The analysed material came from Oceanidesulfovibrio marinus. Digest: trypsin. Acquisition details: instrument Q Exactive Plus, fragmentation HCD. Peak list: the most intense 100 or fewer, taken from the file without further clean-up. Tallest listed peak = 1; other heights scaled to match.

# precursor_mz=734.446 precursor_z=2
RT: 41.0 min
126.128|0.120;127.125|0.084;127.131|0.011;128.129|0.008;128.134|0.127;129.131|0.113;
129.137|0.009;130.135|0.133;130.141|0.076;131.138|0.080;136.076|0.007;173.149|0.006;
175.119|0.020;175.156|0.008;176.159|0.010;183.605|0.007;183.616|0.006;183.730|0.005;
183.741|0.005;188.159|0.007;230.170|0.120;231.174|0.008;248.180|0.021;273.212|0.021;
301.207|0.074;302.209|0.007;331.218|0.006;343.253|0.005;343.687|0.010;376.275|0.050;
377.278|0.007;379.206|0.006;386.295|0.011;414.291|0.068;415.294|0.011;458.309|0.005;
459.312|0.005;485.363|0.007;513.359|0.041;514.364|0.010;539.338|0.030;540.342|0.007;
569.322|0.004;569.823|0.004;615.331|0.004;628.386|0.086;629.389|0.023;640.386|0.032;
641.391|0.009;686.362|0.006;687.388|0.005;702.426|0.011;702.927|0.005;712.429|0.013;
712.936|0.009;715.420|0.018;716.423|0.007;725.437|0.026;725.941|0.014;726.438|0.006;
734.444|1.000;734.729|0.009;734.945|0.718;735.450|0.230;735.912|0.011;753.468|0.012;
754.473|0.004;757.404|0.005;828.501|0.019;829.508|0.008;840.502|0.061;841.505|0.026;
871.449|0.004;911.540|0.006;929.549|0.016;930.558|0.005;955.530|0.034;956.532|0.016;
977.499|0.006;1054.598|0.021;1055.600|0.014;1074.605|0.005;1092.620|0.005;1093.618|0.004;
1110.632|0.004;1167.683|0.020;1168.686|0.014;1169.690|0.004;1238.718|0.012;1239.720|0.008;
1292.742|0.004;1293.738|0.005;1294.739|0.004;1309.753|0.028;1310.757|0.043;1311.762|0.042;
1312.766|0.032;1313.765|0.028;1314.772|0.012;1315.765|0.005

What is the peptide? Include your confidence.
(+229.16)-ALVDSLTYK(+229.16) (0.99)

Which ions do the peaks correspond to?
126.13 reporter
127.13 reporter
127.13 reporter
128.13 reporter
128.13 reporter
129.13 reporter
129.14 reporter
130.14 reporter
130.14 reporter
131.14 reporter
136.08 Y immonium
230.17 cleaved tag
231.17 cleaved tag isotope
273.21 a1
301.21 b1
302.21 b1 isotope
376.28 y1
377.28 y1 isotope
386.30 a2
414.29 b2
415.29 b2 isotope
485.36 a3
513.36 b3
514.36 b3 isotope
539.34 y2
540.34 y2 isotope
628.39 b4
629.39 b4 isotope
640.39 y3
641.39 y3 isotope
715.42 b5
716.42 b5 isotope
725.44 precursor-H2O 2+
725.94 precursor-H2O 2+ isotope
726.44 precursor-H2O 2+ 2nd isotope
734.44 precursor 2+
734.95 precursor 2+ isotope
735.45 precursor 2+ 2nd isotope
753.47 y4
754.47 y4 isotope
828.50 b6
829.51 b6 isotope
840.50 y5
841.51 y5 isotope
911.54 b7-H2O
929.55 b7
930.56 b7 isotope
955.53 y6
956.53 y6 isotope
1054.60 y7
1055.60 y7 isotope
1074.61 b8-H2O
1092.62 b8
1093.62 b8 isotope
1167.68 y8
1168.69 y8 isotope
1169.69 y8 2nd isotope

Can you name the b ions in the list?
b1, b2, b3, b4, b5, b6, b7 and b8.

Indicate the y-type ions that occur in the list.
y1, y2, y3, y4, y5, y6, y7 and y8.

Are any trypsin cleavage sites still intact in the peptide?
Zero.

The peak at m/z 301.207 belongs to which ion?
The signal at m/z 301.207 corresponds to b1, namely the first residue (A), charge 1+.